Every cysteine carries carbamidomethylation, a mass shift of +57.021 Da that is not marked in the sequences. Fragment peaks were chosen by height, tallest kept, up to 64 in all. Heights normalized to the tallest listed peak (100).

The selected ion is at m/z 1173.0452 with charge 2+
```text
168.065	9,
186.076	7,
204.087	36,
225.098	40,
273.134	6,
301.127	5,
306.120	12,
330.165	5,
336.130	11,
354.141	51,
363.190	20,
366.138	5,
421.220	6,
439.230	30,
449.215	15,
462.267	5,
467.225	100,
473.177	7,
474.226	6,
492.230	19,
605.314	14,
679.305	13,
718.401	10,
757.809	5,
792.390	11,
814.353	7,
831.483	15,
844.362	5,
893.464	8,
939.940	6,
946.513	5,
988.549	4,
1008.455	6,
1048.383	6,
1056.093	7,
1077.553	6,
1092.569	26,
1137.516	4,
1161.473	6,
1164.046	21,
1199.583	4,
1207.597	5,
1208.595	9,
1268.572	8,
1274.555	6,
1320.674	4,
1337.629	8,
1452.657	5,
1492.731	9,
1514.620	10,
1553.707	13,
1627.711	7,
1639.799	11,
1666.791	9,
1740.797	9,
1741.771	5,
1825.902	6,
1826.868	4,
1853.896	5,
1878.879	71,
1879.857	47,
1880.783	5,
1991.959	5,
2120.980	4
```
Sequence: HSEIPDITDEMMDLLIESEK
Confidence in the match: near certain
Modified residues: none; Formula: C99H161N23O38S2; Precursor mass error: -2.4 ppm; Share of listed intensity explained: 67%; Bonds covered: 15 of 19; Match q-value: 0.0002; Protein: Thioredoxin domain-containing protein (PSYICH_LOCUS13822, A0A9P0DBS1); Neutral mass: 2344.076 Da
Fragment ions: b2+ (225.098), int SEI (330.165), b3-H2O+ (336.130), b3+ (354.141), y3+ (363.190), a4+ (439.230), b4-H2O+ (449.215), b4+ (467.225), y4-H2O+ (474.226), y4+ (492.230), y5+ (605.314), b6+ (679.305), y6+ (718.401), b13++ (757.809), b7+ (792.390), b14++ (814.353), y7+ (831.483), y16++ (939.940), y8+ (946.513), b9+ (1008.455), y9+ (1077.553), b10+ (1137.516), precursor-H2O++ (1164.046), y10+ (1208.595), y11+ (1337.629), y12+ (1452.657), b13+ (1514.620), y13+ (1553.707), b14+ (1627.711), y14+ (1666.791), b15+ (1740.797), y16+ (1878.879), y17+ (1991.959), y18+ (2120.980)

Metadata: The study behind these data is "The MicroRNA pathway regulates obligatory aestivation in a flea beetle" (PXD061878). The sample was taken from Psylliodes chrysocephalus. Experimental condition: material: whole body, adult females (pool of 4). Peptides were produced with trypsin as the protease. The fragmentation method was HCD, and the measurements were made on Q Exactive.